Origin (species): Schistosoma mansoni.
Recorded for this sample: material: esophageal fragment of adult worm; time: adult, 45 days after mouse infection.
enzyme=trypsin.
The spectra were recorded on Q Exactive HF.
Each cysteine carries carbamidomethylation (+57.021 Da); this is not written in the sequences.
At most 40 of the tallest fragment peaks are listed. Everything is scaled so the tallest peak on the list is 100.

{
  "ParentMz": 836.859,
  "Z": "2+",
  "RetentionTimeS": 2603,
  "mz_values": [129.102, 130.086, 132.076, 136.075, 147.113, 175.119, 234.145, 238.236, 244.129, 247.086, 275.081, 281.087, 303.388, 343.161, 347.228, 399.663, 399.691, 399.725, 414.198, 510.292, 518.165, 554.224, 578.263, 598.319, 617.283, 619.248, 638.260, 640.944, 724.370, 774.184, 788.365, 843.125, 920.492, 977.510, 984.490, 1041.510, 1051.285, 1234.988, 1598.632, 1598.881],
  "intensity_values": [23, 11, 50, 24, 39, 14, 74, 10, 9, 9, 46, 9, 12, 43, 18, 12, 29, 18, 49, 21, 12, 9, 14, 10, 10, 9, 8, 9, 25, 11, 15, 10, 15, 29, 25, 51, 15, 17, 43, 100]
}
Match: NCDQNGPVMM[Oxidation]YISK (50%); or NCDQNGPVM[Oxidation]MYISK (45%)
The site of the modification is ambiguous.
Protein's organism: Schistosoma mansoni
Neutral mass: 1671.703 Da
Fragment ions under the best match: [(129.102, "y1-H2O"), (130.086, "y1-NH3"), (136.075, "imm. Y"), (147.113, "y1"), (234.145, "y2"), (247.086, "a2"), (275.081, "b2"), (347.228, "y3"), (510.292, "y4"), (518.165, "b4"), (724.370, "y6-CH4SO"), (788.365, "y6"), (920.492, "y8-CH4SO"), (977.510, "y9-CH4SO"), (984.490, "y8"), (1041.510, "y9")]